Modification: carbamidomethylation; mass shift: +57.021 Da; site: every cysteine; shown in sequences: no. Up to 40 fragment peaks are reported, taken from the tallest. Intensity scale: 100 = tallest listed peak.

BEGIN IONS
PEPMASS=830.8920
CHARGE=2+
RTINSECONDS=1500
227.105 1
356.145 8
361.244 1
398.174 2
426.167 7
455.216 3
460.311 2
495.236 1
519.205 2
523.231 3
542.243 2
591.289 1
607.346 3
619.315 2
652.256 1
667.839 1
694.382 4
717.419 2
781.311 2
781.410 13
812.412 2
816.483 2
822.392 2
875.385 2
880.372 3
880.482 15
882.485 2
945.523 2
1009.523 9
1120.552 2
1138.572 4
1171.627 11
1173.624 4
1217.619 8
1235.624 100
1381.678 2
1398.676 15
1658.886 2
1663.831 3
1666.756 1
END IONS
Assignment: [Formyl]-SFYPEEVSSM[Oxidation]VLTK
Est. probability: 85%
Precursor mass error: -0.4 ppm
Intensity explained: 89%
Backbone bonds with an ion: 10 of 13
Order not shown by the fragments: S1-F2, L12-K14
Peak labels: 1235.62 (y11+), 880.48 (y8+), 1398.68 (y12+), 781.41 (y7+), 1171.63 (y11-CH4SO+), 1009.52 (y9+), 1217.62 (y11-H2O+), 356.15 (internal-PEE), 426.17 (b3+), 694.38 (y6+), 1138.57 (y10+), 607.35 (y5+), 455.22 (internal-PEEV), 880.37 (b7+), 781.31 (b6+), 717.42 (y7-CH4SO+), 398.17 (a3+), 542.24 (internal-PEEVS), 822.39 (precursor-NH3++), 1120.55 (y10-H2O+), 460.31 (y4+), 816.48 (y8-CH4SO+), 1381.68 (y12-NH3+), 945.52 (y9-CH4SO+), 519.21 (internal-YPEE), 652.26 (b5+), 361.24 (y3+)

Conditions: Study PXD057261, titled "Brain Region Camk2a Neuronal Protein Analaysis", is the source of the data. Material from Mus musculus was analysed. Protease used: trypsin. The measurements were made on timsTOF Pro.